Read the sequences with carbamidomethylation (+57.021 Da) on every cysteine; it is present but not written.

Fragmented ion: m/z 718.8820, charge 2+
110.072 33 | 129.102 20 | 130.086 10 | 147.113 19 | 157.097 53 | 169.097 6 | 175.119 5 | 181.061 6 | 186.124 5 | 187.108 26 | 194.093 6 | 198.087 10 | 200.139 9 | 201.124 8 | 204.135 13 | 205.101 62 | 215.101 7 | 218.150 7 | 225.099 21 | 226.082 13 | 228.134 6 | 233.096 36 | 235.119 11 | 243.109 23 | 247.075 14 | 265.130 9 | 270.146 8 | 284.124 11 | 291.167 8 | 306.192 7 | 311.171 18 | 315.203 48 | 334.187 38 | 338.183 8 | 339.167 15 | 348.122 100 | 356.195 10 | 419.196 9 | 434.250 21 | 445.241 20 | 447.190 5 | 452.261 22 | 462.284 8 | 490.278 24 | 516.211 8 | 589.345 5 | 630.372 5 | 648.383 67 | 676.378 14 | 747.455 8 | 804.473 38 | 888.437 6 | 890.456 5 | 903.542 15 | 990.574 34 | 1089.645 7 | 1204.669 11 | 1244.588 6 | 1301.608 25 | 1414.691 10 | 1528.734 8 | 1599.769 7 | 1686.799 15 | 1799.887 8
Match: TMDVSVGVPVHPAK
Conf.: 0.99
Not ruled out: none
Mods: none
Explained intensity: 67%
Bonds covered: 11 of 13
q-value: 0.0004
Stretches of unproven order: T1-M2, P9-V10
Fragment annotation: 110.072 H immonium | 129.102 y1-H2O | 130.086 y1-NH3 | 147.113 y1 | 157.097 internal-VG | 169.097 internal-PA | 187.108 internal-VS | 200.139 y2-H2O | 201.124 y2-NH3 | 205.101 a2 | 215.101 internal-DV | 218.150 y2 | 233.096 b2 | 235.119 internal-HP | 247.075 internal-MD | 315.203 y3 | 334.187 internal-PVH | 348.122 b3 | 419.196 a4 | 434.250 y4-H2O | 447.190 b4 | 452.261 y4 | 516.211 b5-H2O | 648.383 y6 | 747.455 y7 | 804.473 y8 | 903.542 y9 | 990.574 y10 | 1089.645 y11 | 1204.669 y12

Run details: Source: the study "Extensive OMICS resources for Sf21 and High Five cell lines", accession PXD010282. Species listed for the study: Spodoptera frugiperda and Trichoplusia ni. Sample details: strain: Sf21; material: cells; extract: tryptic peptides, high pH reversed-phase prefractionated; method: MaxQuant Andromeda peak list, HCD FTMS. The protease used was trypsin. Processing: isotope clusters collapsed and converted to charge 1; other peaks left as measured.